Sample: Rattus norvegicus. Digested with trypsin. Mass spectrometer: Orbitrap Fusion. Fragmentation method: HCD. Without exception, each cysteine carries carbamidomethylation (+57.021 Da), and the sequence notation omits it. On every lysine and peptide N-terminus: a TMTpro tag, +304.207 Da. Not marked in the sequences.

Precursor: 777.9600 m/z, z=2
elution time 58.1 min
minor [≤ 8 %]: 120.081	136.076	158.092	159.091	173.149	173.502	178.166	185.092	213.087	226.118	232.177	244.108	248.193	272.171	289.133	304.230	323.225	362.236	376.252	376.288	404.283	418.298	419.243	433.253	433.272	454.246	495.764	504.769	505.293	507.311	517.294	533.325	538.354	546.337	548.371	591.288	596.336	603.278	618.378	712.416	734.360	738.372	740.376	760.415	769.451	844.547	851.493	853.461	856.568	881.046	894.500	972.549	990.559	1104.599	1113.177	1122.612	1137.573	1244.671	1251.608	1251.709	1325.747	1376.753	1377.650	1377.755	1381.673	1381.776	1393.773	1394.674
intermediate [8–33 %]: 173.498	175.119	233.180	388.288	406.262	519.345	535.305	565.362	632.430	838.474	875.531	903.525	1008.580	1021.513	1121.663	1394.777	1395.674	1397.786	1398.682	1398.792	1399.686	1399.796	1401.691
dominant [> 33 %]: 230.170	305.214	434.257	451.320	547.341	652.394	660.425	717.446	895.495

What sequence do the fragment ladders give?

The 2+ precursor at m/z 777.9600 corresponds to a neutral mass of 1553.905 Da.

y ions read from the C-terminal end; the starting point is water plus a proton (19.018):
y1 451.320: +432.302 = K(+304.21)
y2 565.362: +114.042 = N
y3 652.394: +87.032 = S
y4 838.474: +186.080 = W
y5 895.495: +57.021 = G
y6 1008.580: +113.085 = L/I
y7 1121.663: +113.083 = L/I
What remains between the final y ion and the whole peptide (MH+)? 433.25 = E with the terminal +304.21

Reading from the N-terminal end, the b series starts at a proton (1.007):
b1 434.257: +433.250 = E with the terminal +304.21
b2 547.341: +113.084 = L/I
b3 660.425: +113.084 = L/I
b4 717.446: +57.021 = G
b5 903.525: +186.079 = W
b6 990.559: +87.034 = S
b7 1104.599: +114.040 = N
MH+ minus water minus the last b ion: 432.30 = K(+304.21)

The matched sequence, EIIGWSNK, has a theoretical mass of 1553.906 Da. Note that the steps do not separate L from I.

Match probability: 0.99
Peak assignments: {"159.09": "imm(W)", "244.11": "internal GW", "305.21": "intact tag", "406.26": "a1", "434.26": "b1", "451.32": "y1", "519.35": "a2", "547.34": "b2", "565.36": "y2", "632.43": "a3", "652.39": "y3", "660.43": "b3", "717.45": "b4", "769.45": "p-NH3++", "838.47": "y4", "875.53": "a5", "895.50": "y5", "903.53": "b5", "972.55": "b6-H2O", "990.56": "b6", "1008.58": "y6", "1104.60": "b7", "1121.66": "y7"}